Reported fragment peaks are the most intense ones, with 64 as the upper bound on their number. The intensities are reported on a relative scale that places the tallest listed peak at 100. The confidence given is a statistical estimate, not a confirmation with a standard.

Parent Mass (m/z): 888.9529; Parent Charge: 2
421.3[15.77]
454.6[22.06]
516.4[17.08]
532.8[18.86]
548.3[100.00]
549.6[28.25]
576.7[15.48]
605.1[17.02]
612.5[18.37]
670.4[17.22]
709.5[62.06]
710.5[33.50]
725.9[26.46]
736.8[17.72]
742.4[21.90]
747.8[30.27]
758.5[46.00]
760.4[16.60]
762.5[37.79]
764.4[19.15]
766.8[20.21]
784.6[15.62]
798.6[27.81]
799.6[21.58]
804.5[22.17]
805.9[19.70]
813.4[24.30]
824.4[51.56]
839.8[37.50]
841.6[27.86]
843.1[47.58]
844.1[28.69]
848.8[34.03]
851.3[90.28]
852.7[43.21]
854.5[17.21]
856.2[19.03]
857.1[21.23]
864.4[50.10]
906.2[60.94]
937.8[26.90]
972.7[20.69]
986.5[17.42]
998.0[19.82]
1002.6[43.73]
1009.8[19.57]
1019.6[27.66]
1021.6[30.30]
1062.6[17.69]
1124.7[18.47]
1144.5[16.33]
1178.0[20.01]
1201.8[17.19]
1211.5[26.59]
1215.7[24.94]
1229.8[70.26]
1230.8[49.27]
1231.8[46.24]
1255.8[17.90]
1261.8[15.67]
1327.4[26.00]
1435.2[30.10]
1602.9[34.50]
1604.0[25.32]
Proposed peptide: MIDRLEKEVDMLER
Probability: 0.99
Error: +0.1 ppm | Matched intensity: 26% | Bonds covered: 6 of 13 | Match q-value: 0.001 | Protein: HTH domain protein (FQA18_14470, A0A558G883) | Residues: 1-14 | Organism: Haloferax volcanii | Precursor neutral mass: 1775.891 Da
Assignments:
421.3[15.77] ?
454.6[22.06] ?
516.4[17.08] b4
532.8[18.86] ?
548.3[100.00] y4
549.6[28.25] ?
576.7[15.48] ?
605.1[17.02] ?
612.5[18.37] b5-NH3
670.4[17.22] ?
709.5[62.06] y11²⁺
710.5[33.50] ?
725.9[26.46] ?
736.8[17.72] ?
742.4[21.90] ?
747.8[30.27] ?
758.5[46.00] b6
760.4[16.60] ?
762.5[37.79] y6
764.4[19.15] ?
766.8[20.21] ?
784.6[15.62] ?
798.6[27.81] ?
799.6[21.58] ?
804.5[22.17] ?
805.9[19.70] ?
813.4[24.30] ?
824.4[51.56] ?
839.8[37.50] ?
841.6[27.86] ?
843.1[47.58] ?
844.1[28.69] ?
848.8[34.03] ?
851.3[90.28] ?
852.7[43.21] ?
854.5[17.21] ?
856.2[19.03] ?
857.1[21.23] ?
864.4[50.10] ?
906.2[60.94] ?
937.8[26.90] ?
972.7[20.69] ?
986.5[17.42] ?
998.0[19.82] ?
1002.6[43.73] ?
1009.8[19.57] ?
1019.6[27.66] y8
1021.6[30.30] ?
1062.6[17.69] ?
1124.7[18.47] ?
1144.5[16.33] ?
1178.0[20.01] ?
1201.8[17.19] ?
1211.5[26.59] ?
1215.7[24.94] ?
1229.8[70.26] b10
1230.8[49.27] b10 M+1
1231.8[46.24] ?
1255.8[17.90] ?
1261.8[15.67] y10
1327.4[26.00] ?
1435.2[30.10] ?
1602.9[34.50] b13
1604.0[25.32] b13 M+1

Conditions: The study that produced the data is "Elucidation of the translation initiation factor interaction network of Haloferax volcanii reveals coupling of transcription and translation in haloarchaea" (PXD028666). Origin (species): Haloferax volcanii. Recorded for this sample: material: cytoplasmic extract, nickel affinity eluate; extract: His6-tag co-affinity isolation, tryptic digest. The protein sample was treated with trypsin for digestion. Spectra from LTQ Orbitrap Velos, fragmentation method CID. Fragment masses are of low resolution, good to about 0.5 m/z.